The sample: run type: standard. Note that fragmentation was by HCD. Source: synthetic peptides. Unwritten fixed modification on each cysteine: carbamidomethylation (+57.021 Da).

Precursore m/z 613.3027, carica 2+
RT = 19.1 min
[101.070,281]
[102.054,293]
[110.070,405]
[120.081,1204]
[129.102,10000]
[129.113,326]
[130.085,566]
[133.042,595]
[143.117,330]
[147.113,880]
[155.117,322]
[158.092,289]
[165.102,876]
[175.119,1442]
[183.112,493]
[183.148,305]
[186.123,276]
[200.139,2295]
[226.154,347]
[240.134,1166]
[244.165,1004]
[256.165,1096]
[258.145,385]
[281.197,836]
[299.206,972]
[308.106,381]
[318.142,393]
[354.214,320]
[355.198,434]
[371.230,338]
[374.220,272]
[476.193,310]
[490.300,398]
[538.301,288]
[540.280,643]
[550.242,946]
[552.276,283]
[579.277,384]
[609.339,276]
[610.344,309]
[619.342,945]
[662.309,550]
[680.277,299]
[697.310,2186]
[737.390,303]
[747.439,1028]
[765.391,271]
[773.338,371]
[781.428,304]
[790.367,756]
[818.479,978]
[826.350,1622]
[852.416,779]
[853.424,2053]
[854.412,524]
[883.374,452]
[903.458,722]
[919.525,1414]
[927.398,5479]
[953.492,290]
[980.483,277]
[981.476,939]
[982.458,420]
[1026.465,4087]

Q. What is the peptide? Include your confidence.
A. AKVTEFGCGTR - high, 99%

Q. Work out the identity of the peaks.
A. 175.119 (y1), 550.242 (y5), 697.310 (y6), 826.350 (y7), 927.398 (y8), 1026.465 (y9), 200.139 (b2), 299.206 (b3), 158.092 (y1-NH3), 476.193 (y4-NH3), 680.277 (y6-NH3), 183.112 (b2-NH3), 281.197 (b3-H2O), 102.054 (imm. E), 120.081 (imm. F), 129.113 (imm. R), 133.042 (imm. C(cam))

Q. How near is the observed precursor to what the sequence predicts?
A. We calculate m/z 613.3033, so the error is -1.0 ppm.

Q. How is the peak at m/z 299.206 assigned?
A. The identity of the m/z 299.206 peak is b3: the first 3 residues (AKV), charge 1+.

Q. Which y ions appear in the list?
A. y1, y5, y6, y7, y8 and y9.